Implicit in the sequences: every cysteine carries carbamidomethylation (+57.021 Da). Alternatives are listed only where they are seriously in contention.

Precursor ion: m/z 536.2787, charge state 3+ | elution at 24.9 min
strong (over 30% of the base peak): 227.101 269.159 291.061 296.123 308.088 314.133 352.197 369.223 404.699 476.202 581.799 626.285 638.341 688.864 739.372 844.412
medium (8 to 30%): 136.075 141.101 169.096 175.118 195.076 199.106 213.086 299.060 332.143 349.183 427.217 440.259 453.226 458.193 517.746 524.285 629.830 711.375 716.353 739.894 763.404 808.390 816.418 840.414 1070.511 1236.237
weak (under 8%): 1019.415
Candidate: (+42.01)-STTLDRQPEPAPPR, probability 99%
Mods: acetylation on the N-terminus | Monoisotopic mass: 1605.8111 Da | Mass error: +2.0 ppm | Explained intensity: 65% | Measured neutral mass: 1605.814 Da
Fragment matches:
175.118: y1
369.223: y3
440.259: y4
269.159: y5++
763.404: y7
524.285: y9++
581.799: y10++
638.341: y11++
688.864: y12++
332.143: b3
716.353: b6
844.412: b7
1070.511: b9
352.197: y3-NH3
629.830: y11-NH3++
213.086: b2-H2O
314.133: b3-H2O
427.217: b4-H2O
816.418: a7
141.101: internal PA-CO
169.096: internal PA
199.106: internal PE-CO
227.101: internal PE

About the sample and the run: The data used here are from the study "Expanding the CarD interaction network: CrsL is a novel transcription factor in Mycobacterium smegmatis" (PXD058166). The sample comes from Mycolicibacterium smegmatis. Anti-FLAG M2 resin immunoprecipitation from lysates, elution with 3x FLAG peptide, tryptic digestion; nanoLC on Acclaim PepMap100 50 cm column coupled to Orbitrap Fusion Lumos, label-free. Sample details: material: cells; genotype: CarD-FLAG; treatment: anhydrotetracycline induction; dose: 1 ng/mL anhydrotetracycline; time: stationary phase (24 h); medium: Middlebrook 7H9 with 0.2% glycerol and 0.05% Tween 80; extract: anti-FLAG immunoprecipitation eluate. Digestion was done with trypsin. Measured on Orbitrap Fusion Lumos (HCD).